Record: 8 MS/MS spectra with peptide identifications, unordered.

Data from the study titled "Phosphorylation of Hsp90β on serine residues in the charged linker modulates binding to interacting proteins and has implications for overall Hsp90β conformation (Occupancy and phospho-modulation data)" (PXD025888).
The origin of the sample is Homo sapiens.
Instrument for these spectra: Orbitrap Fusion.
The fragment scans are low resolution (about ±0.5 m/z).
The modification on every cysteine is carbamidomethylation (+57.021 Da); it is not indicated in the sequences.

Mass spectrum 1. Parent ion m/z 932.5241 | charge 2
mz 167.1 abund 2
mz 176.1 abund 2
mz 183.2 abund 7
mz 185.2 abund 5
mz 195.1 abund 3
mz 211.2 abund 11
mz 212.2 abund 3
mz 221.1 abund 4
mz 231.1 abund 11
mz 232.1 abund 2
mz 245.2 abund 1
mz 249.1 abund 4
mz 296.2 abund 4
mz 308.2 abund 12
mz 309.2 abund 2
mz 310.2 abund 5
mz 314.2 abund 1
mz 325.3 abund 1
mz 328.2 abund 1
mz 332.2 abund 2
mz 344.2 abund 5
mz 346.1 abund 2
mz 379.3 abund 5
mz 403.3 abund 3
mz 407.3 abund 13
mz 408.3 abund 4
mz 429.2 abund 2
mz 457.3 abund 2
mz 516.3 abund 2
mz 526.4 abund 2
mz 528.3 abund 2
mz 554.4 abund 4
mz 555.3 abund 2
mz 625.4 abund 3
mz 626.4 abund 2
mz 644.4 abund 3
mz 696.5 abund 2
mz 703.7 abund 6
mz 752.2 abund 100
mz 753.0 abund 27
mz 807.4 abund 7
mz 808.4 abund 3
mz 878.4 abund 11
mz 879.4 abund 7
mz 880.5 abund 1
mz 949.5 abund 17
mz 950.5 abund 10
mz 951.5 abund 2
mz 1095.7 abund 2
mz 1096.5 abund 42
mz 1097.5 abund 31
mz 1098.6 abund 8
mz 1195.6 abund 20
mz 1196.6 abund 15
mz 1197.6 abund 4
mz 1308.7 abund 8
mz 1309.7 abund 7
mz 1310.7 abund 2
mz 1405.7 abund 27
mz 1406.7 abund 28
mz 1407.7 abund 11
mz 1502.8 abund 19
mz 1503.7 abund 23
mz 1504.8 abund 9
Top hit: FTLPPLVFAAYQLAFR(+10) (confidence 99%)
Peak identities: 752.2 [y13++], 1096.5 [y9], 1097.5 [y9 isotope], 1406.7 [y12 isotope], 1405.7 [y12], 1503.7 [y13 isotope], 1195.6 [y10], 1502.8 [y13], 949.5 [y8], 1196.6 [y10 isotope], 231.1 [b2-H2O], 878.4 [y7], 950.5 [y8 isotope], 1308.7 [y11], 1309.7 [y11 isotope], 807.4 [y6], 879.4 [y7 isotope], 703.7 [y12++], 185.2 [y1], 344.2 [b3-H2O], 249.1 [b2], 221.1 [a2], 644.4 [y5], 403.3 [y3], 516.3 [y4], 167.1 [y1-H2O], 332.2 [y2], 314.2 [y2-H2O]

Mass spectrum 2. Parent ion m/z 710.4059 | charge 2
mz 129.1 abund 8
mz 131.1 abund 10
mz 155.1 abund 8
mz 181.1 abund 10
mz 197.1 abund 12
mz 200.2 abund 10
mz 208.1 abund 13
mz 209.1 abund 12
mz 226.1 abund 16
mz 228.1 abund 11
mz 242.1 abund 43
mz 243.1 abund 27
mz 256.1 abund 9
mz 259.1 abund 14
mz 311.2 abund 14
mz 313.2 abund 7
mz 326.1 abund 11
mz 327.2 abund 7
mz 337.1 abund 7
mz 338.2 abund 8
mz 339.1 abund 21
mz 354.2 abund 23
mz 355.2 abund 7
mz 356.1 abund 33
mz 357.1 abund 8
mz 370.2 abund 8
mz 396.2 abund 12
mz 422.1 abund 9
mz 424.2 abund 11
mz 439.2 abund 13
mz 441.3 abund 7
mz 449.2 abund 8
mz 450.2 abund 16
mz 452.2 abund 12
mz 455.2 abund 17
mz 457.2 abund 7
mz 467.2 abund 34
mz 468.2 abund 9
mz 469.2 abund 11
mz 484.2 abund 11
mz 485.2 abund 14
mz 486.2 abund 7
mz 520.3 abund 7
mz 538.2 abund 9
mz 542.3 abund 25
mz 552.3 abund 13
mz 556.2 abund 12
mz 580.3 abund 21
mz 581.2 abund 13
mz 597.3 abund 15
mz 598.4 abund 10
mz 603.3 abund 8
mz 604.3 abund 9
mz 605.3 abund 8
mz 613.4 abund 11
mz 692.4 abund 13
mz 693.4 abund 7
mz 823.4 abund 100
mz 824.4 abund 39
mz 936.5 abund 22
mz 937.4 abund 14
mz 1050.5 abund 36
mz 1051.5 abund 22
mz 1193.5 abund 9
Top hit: GALQNIIPASTGAAK(+8) (confidence 99%)
Peak identities: 823.4 [y9], 242.1 [b3], 824.4 [y9 isotope], 1050.5 [y11], 467.2 [b5-NH3], 356.1 [y8++], 542.3 [y6], 354.2 [y4], 936.5 [y10], 1051.5 [y11 isotope], 580.3 [b6-NH3], 455.2 [y5], 226.1 [y2], 597.3 [b6], 937.4 [y10 isotope], 208.1 [y2-H2O], 692.4 [b7-H2O or y8-H2O], 613.4 [y7], 484.2 [b5], 468.2 [b5-NH3 isotope], 370.2 [b4], 155.1 [y1], 129.1 [b2], 337.1 [y4-NH3], 355.2 [y4 isotope]

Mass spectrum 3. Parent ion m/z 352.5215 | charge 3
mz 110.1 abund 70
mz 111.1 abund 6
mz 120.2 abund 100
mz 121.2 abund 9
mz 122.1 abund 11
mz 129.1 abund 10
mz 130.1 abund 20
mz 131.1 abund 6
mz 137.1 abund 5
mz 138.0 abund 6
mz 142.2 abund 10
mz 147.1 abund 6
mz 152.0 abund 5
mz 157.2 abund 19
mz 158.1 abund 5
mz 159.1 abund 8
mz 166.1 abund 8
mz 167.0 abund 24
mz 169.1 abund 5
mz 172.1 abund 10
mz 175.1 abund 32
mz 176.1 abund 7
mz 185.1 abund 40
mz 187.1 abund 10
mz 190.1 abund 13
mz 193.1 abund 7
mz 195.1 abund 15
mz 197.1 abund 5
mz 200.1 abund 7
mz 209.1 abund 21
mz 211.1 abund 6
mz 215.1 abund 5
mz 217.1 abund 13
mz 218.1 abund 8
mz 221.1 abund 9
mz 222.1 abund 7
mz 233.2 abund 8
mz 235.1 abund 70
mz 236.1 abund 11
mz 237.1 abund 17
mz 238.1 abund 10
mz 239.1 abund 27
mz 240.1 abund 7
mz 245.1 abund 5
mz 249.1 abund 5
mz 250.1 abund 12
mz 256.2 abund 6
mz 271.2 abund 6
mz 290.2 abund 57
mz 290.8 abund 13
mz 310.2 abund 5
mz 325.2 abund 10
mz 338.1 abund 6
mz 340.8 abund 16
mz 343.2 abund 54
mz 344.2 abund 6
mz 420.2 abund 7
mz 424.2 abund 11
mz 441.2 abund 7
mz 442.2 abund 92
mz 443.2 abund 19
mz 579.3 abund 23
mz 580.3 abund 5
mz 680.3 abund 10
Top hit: DFLTHVSAR(+10) (confidence 99%)
Peak identities: 120.2 [immonium F], 442.2 [y4], 110.1 [immonium H], 235.1 [a2], 290.2 [y5++], 343.2 [y3], 185.1 [y1], 239.1 [b4++ or y2-NH3], 167.0 [y1-H2O], 579.3 [y5], 443.2 [y4 isotope], 340.8 [y6++], 325.2 [y3-H2O], 172.1 [y3++], 680.3 [y6], 256.2 [y2], 245.1 [b2-H2O], 580.3 [y5 isotope]

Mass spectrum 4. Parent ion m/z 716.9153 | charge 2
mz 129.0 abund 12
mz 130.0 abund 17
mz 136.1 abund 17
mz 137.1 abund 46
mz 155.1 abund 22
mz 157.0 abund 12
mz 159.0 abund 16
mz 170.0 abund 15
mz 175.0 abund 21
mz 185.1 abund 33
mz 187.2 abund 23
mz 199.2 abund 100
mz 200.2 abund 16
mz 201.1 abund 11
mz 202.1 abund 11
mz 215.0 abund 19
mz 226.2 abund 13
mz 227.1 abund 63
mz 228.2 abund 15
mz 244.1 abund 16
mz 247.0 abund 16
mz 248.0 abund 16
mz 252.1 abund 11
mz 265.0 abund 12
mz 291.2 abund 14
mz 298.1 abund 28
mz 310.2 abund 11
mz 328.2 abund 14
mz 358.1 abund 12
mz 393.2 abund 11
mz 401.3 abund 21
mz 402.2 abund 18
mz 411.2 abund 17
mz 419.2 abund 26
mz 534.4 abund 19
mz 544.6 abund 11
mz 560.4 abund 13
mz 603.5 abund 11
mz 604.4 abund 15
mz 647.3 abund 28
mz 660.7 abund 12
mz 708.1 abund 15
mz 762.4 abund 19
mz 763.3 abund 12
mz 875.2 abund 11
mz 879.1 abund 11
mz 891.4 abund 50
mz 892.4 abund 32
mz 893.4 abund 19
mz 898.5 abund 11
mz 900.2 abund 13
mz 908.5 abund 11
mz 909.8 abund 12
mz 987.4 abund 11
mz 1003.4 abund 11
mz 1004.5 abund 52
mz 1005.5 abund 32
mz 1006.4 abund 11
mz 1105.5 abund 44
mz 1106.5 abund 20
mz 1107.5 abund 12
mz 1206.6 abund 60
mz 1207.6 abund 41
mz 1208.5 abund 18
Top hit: ILTTIEDLDQK(+8)K(+8) (confidence 99%)
Peak identities: 199.2 [a2], 227.1 [b2], 1206.6 [y10], 1004.5 [y8], 891.4 [y7], 137.1 [y1-H2O], 1105.5 [y9], 1207.6 [y10 isotope], 892.4 [y7 isotope], 1005.5 [y8 isotope], 647.3 [y5], 419.2 [y3], 155.1 [y1], 401.3 [a4 or y3-H2O], 1106.5 [y9 isotope], 762.4 [y6], 534.4 [y4], 411.2 [b4-H2O], 708.1 [prec-H2O++], 328.2 [b3], 291.2 [y2], 763.3 [y6 isotope], 310.2 [b3-H2O]

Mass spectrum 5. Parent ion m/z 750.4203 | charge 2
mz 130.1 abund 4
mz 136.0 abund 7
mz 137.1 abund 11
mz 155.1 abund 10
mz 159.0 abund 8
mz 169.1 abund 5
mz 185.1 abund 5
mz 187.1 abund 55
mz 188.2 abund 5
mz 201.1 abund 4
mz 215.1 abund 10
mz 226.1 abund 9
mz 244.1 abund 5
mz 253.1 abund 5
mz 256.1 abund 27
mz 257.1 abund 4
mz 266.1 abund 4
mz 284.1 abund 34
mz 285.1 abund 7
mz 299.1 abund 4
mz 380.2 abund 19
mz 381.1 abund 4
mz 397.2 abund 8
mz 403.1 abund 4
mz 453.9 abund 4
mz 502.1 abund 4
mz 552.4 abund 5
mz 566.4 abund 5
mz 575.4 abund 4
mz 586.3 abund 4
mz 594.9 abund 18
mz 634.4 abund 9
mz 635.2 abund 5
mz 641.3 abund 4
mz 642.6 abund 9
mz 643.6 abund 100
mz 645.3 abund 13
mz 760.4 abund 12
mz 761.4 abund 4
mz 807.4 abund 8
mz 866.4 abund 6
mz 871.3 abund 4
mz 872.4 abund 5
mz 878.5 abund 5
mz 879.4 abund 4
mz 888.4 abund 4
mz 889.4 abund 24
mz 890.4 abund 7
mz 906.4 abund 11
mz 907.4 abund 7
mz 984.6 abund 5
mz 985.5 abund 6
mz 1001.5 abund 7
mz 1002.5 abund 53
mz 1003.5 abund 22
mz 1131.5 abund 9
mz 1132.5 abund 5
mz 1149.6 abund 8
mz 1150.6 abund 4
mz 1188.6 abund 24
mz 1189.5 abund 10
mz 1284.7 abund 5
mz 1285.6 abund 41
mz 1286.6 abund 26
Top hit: TIPWLEDR(+10)VPQK(+8) (confidence 99%)
Peak identities: 643.6 [y10++], 187.1 [a2], 1002.5 [y8], 1285.6 [y10], 284.1 [a3], 1286.6 [y10 isotope], 889.4 [y7], 1188.6 [y9], 380.2 [y3], 594.9 [y9++], 645.3 [y5], 760.4 [y6], 137.1 [y1-H2O], 1189.5 [y9 isotope], 155.1 [y1], 215.1 [b2], 634.4 [y10-H2O++], 159.0 [immonium W], 890.4 [y7 isotope], 985.5 [y8-NH3], 984.6 [y8-H2O], 872.4 [y7-NH3], 871.3 [y7-H2O], 266.1 [y2-NH3], 761.4 [y6 isotope], 381.1 [y3 isotope]

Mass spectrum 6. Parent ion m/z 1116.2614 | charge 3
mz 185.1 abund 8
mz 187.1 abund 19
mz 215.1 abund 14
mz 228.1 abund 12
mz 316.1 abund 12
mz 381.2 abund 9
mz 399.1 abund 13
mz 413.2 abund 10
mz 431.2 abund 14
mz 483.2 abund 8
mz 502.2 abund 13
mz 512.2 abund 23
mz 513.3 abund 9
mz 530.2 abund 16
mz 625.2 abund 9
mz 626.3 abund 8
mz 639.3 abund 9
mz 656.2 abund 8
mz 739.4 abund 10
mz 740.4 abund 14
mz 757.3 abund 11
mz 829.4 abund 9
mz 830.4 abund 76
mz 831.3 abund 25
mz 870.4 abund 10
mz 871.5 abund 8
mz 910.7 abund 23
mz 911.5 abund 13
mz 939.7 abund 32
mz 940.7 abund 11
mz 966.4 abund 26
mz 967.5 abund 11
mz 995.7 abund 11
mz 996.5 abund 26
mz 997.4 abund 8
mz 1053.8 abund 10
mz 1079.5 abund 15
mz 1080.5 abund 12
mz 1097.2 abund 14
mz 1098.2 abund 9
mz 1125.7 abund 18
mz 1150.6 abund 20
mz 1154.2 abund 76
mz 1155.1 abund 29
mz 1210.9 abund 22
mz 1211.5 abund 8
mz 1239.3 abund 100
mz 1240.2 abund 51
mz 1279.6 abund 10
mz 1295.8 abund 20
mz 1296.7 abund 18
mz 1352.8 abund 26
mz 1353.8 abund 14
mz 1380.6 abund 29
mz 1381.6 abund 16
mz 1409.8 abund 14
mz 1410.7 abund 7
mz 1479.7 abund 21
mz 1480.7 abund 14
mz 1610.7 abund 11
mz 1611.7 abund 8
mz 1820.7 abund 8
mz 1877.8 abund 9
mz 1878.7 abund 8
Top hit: TITDVINIGIGGSDLGPLMVTEALK(+8)PYSSGGPR(+10) (confidence 99%)
Peak identities: 1239.3 [y25++], 830.4 [y8], 1154.2 [y23++], 939.7 [y18++], 1380.6 [y13], 966.4 [y9], 996.5 [y19++], 1352.8 [y27++], 831.3 [y8 isotope], 512.2 [b5-H2O], 1210.9 [y24++], 1479.7 [y14], 1295.8 [y26++], 1150.6 [y11], 187.1 [a2], 1125.7 [y22++ or b23-H2O++], 1381.6 [y13 isotope], 530.2 [b5], 1079.5 [y10], 431.2 [b4], 215.1 [b2], 1097.2 [y21++], 740.4 [b7-NH3 or y14++], 1480.7 [y14 isotope], 502.2 [a5], 316.1 [b3], 1610.7 [y15], 967.5 [y9 isotope], 757.3 [b7], 1053.8 [y20++], 1279.6 [y12], 870.4 [b8], 739.4 [b7-H2O], 413.2 [b4-H2O], 625.2 [b6-H2O], 513.3 [b5-H2O isotope], 483.2 [y5], 1611.7 [y15 isotope], 185.1 [y1]

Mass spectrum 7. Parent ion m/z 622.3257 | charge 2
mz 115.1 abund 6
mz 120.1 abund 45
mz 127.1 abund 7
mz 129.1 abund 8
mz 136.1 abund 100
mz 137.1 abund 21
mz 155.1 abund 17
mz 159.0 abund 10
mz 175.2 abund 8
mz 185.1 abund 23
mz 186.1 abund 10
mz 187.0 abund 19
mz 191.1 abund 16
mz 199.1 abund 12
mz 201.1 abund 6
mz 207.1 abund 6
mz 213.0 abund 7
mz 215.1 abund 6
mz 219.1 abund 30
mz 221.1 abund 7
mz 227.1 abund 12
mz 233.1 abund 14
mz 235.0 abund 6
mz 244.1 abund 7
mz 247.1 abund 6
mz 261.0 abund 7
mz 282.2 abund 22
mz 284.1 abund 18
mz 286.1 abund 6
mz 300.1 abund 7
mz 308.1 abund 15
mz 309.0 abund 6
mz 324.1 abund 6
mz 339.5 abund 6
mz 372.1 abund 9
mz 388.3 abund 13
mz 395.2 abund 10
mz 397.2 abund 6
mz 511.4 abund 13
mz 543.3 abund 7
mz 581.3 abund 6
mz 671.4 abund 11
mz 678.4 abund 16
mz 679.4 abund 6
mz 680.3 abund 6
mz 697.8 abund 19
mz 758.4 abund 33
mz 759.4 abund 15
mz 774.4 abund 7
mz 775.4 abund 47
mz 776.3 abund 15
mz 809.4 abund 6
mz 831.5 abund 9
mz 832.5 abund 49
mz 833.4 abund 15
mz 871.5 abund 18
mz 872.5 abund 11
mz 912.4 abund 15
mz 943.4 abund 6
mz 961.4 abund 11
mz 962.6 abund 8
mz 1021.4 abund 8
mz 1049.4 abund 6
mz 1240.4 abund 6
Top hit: AGGPEGPPWLPR(+10) (confidence 99%)
Peak identities: 832.5 [y7], 775.4 [y6], 758.4 [y6-NH3], 185.1 [y1], 282.2 [y2], 678.4 [y5], 776.3 [y6 isotope], 833.4 [y7 isotope], 759.4 [y6-NH3 isotope], 388.3 [y6++], 961.4 [y8], 159.0 [immonium W], 395.2 [y3], 186.1 [b3], 129.1 [b2], 943.4 [y8-H2O], 581.3 [y4], 679.4 [y5 isotope]

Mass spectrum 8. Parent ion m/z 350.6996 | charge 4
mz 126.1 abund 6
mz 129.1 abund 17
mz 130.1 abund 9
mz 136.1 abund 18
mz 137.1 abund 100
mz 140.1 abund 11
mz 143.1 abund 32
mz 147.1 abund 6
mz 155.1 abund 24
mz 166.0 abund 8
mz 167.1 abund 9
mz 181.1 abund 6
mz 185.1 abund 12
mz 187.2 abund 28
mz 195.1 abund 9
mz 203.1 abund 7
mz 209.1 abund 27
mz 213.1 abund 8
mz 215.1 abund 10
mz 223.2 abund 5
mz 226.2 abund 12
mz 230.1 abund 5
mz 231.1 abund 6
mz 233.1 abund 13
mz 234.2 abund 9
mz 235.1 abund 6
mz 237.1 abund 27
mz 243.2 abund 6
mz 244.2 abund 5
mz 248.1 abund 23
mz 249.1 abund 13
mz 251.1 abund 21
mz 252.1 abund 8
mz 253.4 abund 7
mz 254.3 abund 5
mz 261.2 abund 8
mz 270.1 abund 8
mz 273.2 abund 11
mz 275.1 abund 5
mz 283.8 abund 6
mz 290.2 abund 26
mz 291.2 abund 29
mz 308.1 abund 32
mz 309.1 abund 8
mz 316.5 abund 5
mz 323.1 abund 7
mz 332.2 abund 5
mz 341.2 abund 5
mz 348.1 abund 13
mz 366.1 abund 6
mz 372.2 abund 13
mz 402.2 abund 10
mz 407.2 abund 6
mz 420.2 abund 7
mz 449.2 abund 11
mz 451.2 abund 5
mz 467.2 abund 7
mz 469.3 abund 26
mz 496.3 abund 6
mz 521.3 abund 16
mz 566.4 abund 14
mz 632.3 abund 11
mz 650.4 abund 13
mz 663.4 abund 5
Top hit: GIHVETLETEK(+8)K(+8) (confidence 99%)
Peak identities: 137.1 [y1-H2O], 308.1 [b3], 143.1 [a2], 291.2 [y2], 290.2 [b3-H2O], 155.1 [y1], 521.3 [y4], 650.4 [y5], 273.2 [y2-H2O], 632.3 [y5-H2O], 402.2 [y3-H2O], 261.2 [y4++], 420.2 [y3], 407.2 [b4]